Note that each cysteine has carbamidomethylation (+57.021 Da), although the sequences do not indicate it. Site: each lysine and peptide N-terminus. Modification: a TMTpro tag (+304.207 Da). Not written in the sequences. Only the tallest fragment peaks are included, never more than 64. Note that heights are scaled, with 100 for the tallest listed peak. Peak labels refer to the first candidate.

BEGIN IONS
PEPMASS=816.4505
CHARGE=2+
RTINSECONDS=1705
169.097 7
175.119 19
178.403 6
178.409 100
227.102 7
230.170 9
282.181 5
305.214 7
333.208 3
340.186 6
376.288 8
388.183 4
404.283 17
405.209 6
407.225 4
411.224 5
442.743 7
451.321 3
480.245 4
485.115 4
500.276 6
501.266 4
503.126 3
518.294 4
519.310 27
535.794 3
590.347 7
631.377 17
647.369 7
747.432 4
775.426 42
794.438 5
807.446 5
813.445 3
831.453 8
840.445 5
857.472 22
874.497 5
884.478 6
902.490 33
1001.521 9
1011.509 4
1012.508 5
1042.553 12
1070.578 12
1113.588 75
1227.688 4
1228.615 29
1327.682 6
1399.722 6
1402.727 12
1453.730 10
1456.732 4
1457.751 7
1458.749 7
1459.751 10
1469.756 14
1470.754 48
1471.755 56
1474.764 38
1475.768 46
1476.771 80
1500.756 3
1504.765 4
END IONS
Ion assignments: 175.119 y1 +R, 405.209 y3 +TE, 518.294 y4 +L, 631.377 y5 +L, 857.472 y7 +PE, 1042.553 y9 +GQ, 1113.588 y10 +A, 1228.615 y11 +D, 404.283 b1 +V, 519.310 b2 +D, 590.347 b3 +A, 647.369 b4 +G, 775.426 b5 +Q, 1001.521 b7 +PE, 1227.688 b9 +LL, 388.183 y3-NH3, 501.266 y4-NH3, 840.445 y7-NH3, 376.288 a1, 747.432 a5, 807.446 parent-H2O 2+, 340.186 int. PEL, 305.214 intact tag
Proposed sequence: VDAGQPELLTER (99%)
Chemical formula: C64[13C]7H119N17[15N]2O24
Precursor mass error: +0.8 ppm
Matched intensity: 36%
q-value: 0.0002
Species: Homo sapiens
Neutral mass: 1630.886 Da

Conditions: Organism(s): Homo sapiens. Experimental condition: strain: HCT116; material: cell lysate; extract: soluble fraction after 48-58 °C heat gradient; multiplexed treatments: water control, O-acetyl-ADP-ribose, ADP-ribose, nicotinamide, NAD, AMP (1 mM each). Digestion of the proteins employed trypsin. Instrument: Orbitrap Fusion Lumos; fragmentation: HCD.